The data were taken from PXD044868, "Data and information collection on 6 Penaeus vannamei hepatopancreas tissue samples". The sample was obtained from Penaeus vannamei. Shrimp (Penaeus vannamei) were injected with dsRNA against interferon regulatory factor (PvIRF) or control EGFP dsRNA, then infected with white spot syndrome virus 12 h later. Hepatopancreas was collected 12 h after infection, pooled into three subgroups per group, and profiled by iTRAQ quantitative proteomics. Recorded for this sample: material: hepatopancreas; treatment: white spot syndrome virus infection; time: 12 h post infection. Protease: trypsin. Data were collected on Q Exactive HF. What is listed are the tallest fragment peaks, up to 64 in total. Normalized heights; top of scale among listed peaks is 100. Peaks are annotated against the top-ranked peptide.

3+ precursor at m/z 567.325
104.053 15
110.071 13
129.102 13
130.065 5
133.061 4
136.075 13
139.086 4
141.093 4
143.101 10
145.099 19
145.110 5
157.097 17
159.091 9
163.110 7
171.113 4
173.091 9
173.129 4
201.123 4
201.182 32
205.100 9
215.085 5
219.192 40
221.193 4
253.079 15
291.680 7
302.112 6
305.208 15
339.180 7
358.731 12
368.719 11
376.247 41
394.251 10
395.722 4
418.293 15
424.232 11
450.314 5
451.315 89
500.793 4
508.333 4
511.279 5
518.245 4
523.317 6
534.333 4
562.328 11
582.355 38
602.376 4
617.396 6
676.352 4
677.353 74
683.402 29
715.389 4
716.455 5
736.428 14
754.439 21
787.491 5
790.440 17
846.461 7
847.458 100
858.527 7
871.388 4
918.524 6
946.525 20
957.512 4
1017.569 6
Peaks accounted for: [(451.315, "y_1 +K[+304.2054]"), (582.355, "y_2 +M"), (291.680, "y_2^2"), (683.402, "y_3 +T"), (754.439, "y_4 +A"), (376.247, "b_1 +[+304.2054]-A"), (562.328, "b_2 +W"), (677.353, "b_3 +D"), (790.440, "b_4 +L"), (847.458, "b_5 +G"), (946.525, "b_6 +V"), (1017.569, "b_7 +A"), (736.428, "y_4-18"), (368.719, "y_4-18^2"), (534.333, "a_2"), (129.102, "int(GV-28)"), (157.097, "int(GV)"), (171.113, "int(LG)"), (173.091, "int(AT)"), (302.112, "int(WD)"), (104.053, "immonium M"), (159.091, "immonium W")]
Best hit: [+304.2054]-AWDLGVATMK[+304.2054] (99%)
Modifications: an iTRAQ 8-plex tag on the N-terminus and an iTRAQ 8-plex tag on K10
Theoretical neutral mass: 1698.9588 Da
Matched intensity: 61%
Bond coverage: 9 of 9
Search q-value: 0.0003
Protein: peptidylprolyl isomerase (C7M84_014812, A0A423SSG0)
Precursor neutral mass: 1698.953 Da
Stretches of unproven order: none